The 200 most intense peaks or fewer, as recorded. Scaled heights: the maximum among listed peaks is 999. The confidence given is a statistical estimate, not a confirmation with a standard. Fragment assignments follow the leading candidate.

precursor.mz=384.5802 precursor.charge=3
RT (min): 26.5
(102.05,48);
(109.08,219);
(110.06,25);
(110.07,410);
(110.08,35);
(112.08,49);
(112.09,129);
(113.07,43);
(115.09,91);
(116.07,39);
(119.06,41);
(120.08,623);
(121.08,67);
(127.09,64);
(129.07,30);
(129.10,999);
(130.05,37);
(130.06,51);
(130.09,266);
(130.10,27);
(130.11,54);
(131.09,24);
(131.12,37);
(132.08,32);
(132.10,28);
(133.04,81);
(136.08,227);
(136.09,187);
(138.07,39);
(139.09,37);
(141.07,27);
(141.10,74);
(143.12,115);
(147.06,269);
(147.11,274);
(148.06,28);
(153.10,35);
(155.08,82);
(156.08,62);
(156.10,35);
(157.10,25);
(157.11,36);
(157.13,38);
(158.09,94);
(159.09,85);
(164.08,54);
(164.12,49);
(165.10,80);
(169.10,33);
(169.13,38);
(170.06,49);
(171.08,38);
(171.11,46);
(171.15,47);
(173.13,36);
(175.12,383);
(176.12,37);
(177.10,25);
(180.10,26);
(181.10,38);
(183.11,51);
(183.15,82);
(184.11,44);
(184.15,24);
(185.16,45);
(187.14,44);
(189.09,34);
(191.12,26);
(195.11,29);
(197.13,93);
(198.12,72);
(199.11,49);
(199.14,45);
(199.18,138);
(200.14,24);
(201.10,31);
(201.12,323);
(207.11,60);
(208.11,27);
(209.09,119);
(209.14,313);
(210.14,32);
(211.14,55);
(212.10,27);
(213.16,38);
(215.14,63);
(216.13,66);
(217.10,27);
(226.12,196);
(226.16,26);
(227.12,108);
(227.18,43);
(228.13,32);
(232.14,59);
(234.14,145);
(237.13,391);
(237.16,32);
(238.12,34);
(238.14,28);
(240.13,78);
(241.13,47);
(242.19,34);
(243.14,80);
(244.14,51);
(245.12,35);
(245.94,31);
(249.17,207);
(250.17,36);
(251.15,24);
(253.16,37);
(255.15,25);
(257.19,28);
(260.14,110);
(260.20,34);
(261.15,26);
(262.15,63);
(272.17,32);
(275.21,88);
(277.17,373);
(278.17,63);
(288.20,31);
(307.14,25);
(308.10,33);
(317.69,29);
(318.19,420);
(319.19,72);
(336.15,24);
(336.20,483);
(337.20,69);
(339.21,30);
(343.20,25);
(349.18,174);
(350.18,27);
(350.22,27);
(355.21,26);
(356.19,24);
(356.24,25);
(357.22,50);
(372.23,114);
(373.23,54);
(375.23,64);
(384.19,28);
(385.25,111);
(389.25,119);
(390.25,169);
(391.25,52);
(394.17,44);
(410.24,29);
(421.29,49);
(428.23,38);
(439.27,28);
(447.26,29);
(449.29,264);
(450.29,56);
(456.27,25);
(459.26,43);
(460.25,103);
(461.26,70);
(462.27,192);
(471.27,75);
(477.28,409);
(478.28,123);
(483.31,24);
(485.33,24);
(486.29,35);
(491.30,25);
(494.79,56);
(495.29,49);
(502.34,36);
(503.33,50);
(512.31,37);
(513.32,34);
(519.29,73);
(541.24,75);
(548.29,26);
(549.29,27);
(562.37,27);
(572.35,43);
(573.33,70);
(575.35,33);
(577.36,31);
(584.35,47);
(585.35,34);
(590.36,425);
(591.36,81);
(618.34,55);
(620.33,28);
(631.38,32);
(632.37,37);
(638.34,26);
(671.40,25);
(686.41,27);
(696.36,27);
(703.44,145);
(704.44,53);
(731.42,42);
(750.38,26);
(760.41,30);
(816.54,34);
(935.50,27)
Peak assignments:
147.11: y(1)
234.14: y(2)
390.25: y(3)
477.28: y(4)
590.36: y(5)
816.54: y(7)
237.13: b(2)
336.20: b(3)
449.29: b(4)
562.37: b(5)
129.10: y(1)-H2O
130.09: y(1)-NH3
216.13: y(2)-H2O
372.23: y(3)-H2O
459.26: y(4)-H2O
460.25: y(4)-NH3
572.35: y(5)-H2O
573.33: y(5)-NH3
318.19: b(3)-H2O
209.14: a(2)
421.29: a(4)
357.22: internal-LSR
110.07: H immonium
112.09: R-NH3 immonium
131.09: y(1)-NH3 13C
210.14: a(2) 13C
238.14: b(2) 13C
319.19: b(3)-H2O 13C
337.20: b(3) 13C
391.25: y(3) 13C
450.29: b(4) 13C
478.28: y(4) 13C
591.36: y(5) 13C
Peptide: HVVLLLSRSK, near certain, 99%
Modifications: none
Formula: C52H94N16O13
Observed mass: 1150.719 Da
Residues the ladder does not order: H1-V2

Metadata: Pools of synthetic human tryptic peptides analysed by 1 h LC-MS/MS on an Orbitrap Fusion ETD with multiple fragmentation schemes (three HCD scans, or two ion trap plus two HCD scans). Experimental condition: run type: standard. Ions fragmented via HCD. The sample consists of synthetic peptides.